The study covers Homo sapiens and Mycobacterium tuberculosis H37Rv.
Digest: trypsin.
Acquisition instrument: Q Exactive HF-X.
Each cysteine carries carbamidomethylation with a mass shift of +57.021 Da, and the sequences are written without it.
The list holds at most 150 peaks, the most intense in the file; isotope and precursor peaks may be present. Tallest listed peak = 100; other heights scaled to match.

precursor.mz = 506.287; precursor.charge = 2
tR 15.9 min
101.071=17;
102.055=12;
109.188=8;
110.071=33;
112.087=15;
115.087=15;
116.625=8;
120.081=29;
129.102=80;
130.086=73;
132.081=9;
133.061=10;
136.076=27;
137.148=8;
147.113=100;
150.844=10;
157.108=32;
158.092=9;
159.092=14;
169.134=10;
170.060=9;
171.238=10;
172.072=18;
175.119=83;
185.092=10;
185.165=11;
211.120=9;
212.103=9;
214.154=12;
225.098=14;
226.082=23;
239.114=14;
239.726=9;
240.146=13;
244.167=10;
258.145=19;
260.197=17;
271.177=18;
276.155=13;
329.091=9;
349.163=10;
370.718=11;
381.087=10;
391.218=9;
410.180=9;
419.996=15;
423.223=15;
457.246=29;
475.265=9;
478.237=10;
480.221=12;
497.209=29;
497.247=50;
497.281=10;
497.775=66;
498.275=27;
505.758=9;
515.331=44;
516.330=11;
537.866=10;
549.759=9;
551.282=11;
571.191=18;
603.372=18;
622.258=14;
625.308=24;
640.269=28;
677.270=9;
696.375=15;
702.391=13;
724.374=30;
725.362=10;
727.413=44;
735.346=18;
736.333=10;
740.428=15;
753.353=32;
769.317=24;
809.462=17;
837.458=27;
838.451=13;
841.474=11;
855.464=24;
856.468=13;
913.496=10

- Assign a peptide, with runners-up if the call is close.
  RQPDQVLR
Probability: 0.99
Also possible: n/a

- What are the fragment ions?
  101.071 Imm-Q | 112.087 Imm-R-NH3 | 157.108 y1-H2O | 158.092 y1-NH3 | 175.119 y1 | 271.177 y2-NH3 | 480.221 b4-NH3 | 497.247 b4 | 497.281 parent-H2O++ | 497.775 parent-NH3++ | 498.275 parent-NH3++ isotope | 515.331 y4 | 516.330 y4 isotope | 625.308 b5 | 696.375 a6 | 724.374 b6 | 727.413 y6 | 809.462 a7 | 837.458 b7 | 855.464 y7 | 856.468 y7 isotope

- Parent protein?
  Probable copper-exporting P-type ATPase V (ctpV, P9WPS3, Mycobacterium tuberculosis), residues 481 to 488.

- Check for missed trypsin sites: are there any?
  Count: 1. Location: after R1.